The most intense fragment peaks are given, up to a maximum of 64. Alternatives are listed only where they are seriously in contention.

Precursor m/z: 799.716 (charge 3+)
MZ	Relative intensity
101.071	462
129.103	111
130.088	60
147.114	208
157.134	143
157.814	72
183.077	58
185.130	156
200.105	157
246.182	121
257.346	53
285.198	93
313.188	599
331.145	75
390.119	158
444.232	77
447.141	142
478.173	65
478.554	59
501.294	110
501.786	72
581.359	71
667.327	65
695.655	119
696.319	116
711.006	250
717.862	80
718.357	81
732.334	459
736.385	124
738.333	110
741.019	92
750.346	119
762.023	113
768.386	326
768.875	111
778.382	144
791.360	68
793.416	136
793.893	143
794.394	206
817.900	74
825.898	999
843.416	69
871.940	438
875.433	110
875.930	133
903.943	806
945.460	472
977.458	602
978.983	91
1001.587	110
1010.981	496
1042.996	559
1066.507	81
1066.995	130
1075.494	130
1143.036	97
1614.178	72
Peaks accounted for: 147.11 (y1), 246.18 (y2), 1001.59 (y10), 501.29 (y10++), 717.86 (y14++), 768.39 (y15++), 825.90 (y16++), 875.43 (y17++), 903.94 (y18++), 977.46 (y19++), 1043.00 (y20++), 695.66 (y20+++), 762.02 (y22+++), 185.13 (b2), 313.19 (b3), 444.23 (b4), 129.10 (y1-H2O), 130.09 (y1-NH3), 736.39 (y15-CH4SO++), 793.89 (y16-CH4SO++), 871.94 (y18-CH4SO++), 945.46 (y19-CH4SO++), 1010.98 (y20-CH4SO++), 157.13 (a2), 285.20 (a3), 778.38 (p-CH4SO+++), 200.11 (int. GAA), 331.15 (int. AQM), 101.07 (imm(Q)), 718.36 (y14++ 13C), 794.39 (y16-CH4SO++ 13C), 875.93 (y17++ 13C)
Top candidate: IAQMM[+15.9949]GVDTNGM[+15.9949]DERGAALSAVK - 99%
Molecular formula: C96H165N29O36S3
Theoretical neutral mass: 2396.1134 Da
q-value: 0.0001
From protein: Alcohol dehydrogenase (DEACI_1273, A0A8S0X475)
Location: 312-334
Precursor neutral mass: 2396.126 Da
Residues whose order the peaks leave open: N10-D13, E14-A21

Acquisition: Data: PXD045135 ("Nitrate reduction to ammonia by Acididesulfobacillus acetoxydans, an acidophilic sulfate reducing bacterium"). Sample source (organism): Acididesulfobacillus acetoxydans. Acididesulfobacillus acetoxydans, an acidophilic sulfate reducer, was grown with nitrate or sulfate as electron acceptor to find enzymes of dissimilatory nitrate reduction to ammonium. Comparative proteomics of four biological replicates per condition was performed. Sample details: strain: DSM 29876; material: cells; medium: anoxic basal medium with glycerol and yeast extract; time: mid-exponential phase; treatment: sulfate as electron acceptor (20 mM sulfate). Digest: trypsin. The instrument was Orbitrap Exploris 480, and the fragmentation method was HCD.